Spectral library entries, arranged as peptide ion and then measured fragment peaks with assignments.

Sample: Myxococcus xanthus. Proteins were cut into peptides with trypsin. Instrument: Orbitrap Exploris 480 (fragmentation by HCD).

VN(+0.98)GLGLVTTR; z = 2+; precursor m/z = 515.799
258.144 | 9
262.151 | 17
266.162 | 5
271.141 | 5
272.125 | 4 "b3"
276.168 | 9 "y2"
282.146 | 5
284.167 | 8
286.140 | 21 "int N(+0.98)GL"
299.172 | 25
339.204 | 16
341.192 | 17
342.199 | 6
343.159 | 7 "int N(+0.98)GLG"
357.216 | 15
377.216 | 17 "y3"
391.195 | 10
407.269 | 14
428.250 | 5
454.278 | 19
456.248 | 5
464.731 | 7
476.283 | 33 "y4"
504.278 | 8
520.242 | 6
546.302 | 5
547.299 | 5
555.800 | 6
556.300 | 14
589.368 | 14 "y5"
616.400 | 4
617.406 | 6
618.321 | 32
626.310 | 4
629.835 | 10
646.389 | 96 "y6"
658.388 | 5
659.390 | 8
665.302 | 4
678.345 | 7
683.317 | 5
687.347 | 21
731.404 | 49
738.430 | 9
739.432 | 9
759.490 | 14
760.476 | 5
788.439 | 8
802.442 | 100
813.528 | 5
816.493 | 31 "y8"
831.393 | 7
853.455 | 11
854.457 | 17
859.468 | 13
913.500 | 5
914.492 | 4 "y9-17"
925.515 | 14
930.519 | 8
931.521 | 77 "y9"
965.489 | 8
977.441 | 6
982.500 | 10
983.499 | 18
Confidence: 99%

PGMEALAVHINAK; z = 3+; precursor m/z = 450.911
251.103 | 72
251.150 | 26
261.090 | 16
261.159 | 60
279.096 | 15
291.672 | 45 "y5^2+"
311.170 | 24
318.111 | 31 "int GME"
331.210 | 20
332.194 | 39 "y3"
342.172 | 67
354.178 | 29
359.699 | 25
369.161 | 22
371.204 | 31
389.253 | 15
395.066 | 18
398.714 | 35
415.165 | 29 "b4"
433.215 | 25
434.228 | 16
436.230 | 14 "int HINA"
444.224 | 16
445.283 | 42 "y4"
468.788 | 15 "y9^2+"
471.260 | 24
474.267 | 15
475.244 | 24
480.247 | 43
486.200 | 47 "b5"
506.782 | 15
524.300 | 18 "y10-18^2+"
533.305 | 23 "y10^2+"
537.762 | 46
543.289 | 100
546.279 | 65
559.359 | 48
567.293 | 22 "b11^2+"
571.289 | 20 "a6"
575.320 | 18
582.339 | 79 "y5"
583.274 | 43
599.285 | 20 "b6"
611.295 | 27
619.342 | 14
627.340 | 28 "y12^2+"
642.356 | 54
660.341 | 38
662.294 | 23
668.809 | 18
670.326 | 25 "b7"
675.351 | 34
681.411 | 43 "y6"
683.334 | 45
687.418 | 22
688.403 | 30
691.382 | 15
715.444 | 42
745.412 | 14
752.442 | 79 "y7"
789.396 | 19
804.460 | 23
865.524 | 30 "y8"
936.558 | 28 "y9"
Confidence: 99%